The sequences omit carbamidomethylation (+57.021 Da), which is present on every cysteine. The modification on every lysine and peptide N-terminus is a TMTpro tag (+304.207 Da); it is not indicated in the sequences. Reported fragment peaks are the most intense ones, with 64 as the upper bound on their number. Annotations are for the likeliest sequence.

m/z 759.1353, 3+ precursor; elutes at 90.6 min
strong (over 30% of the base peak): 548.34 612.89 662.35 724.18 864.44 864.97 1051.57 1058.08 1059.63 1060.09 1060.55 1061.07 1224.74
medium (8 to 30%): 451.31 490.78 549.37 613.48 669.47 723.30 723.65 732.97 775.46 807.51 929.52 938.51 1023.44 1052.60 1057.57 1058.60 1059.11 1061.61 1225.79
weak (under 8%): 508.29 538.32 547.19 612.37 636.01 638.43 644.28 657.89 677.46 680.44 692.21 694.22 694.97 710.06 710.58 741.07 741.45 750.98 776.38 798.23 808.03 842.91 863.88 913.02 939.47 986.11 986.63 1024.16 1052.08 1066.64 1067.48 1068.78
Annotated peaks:
451.31: y1
490.78: y3^2
547.19: b2
548.34: y2
549.37: y2 13C
612.89: y5^2
644.28: b3-H2O
662.35: b3
669.47: y6^2
750.98: y7^2
775.46: b4
776.38: b4 13C
807.51: y8^2
864.44: b9^2
913.02: b10^2
929.52: y10^2
938.51: b5
939.47: b5 13C
1051.57: b6
1224.74: y5
1225.79: y5 13C
Interpretation: LEDIYLPFKPK
Chance of being right: 99%
Chemical formula: C91[13C]21H178N16[15N]6O26 | Calculated mass: 2274.3809 Da | Error: +1.4 ppm | Share of listed intensity explained: 46% | Bond coverage: 9 of 10 | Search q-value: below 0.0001 | Neutral mass: 2274.384 Da

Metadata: Sample origin: Streptomyces formicae. Experimental condition: material: whole-cell biomass; medium: SFM agar; time: 5 days growth. Cleaved with trypsin. Precursors were fragmented using CID; instrument: Orbitrap Eclipse. Expect fragment mass errors of up to 0.5 m/z.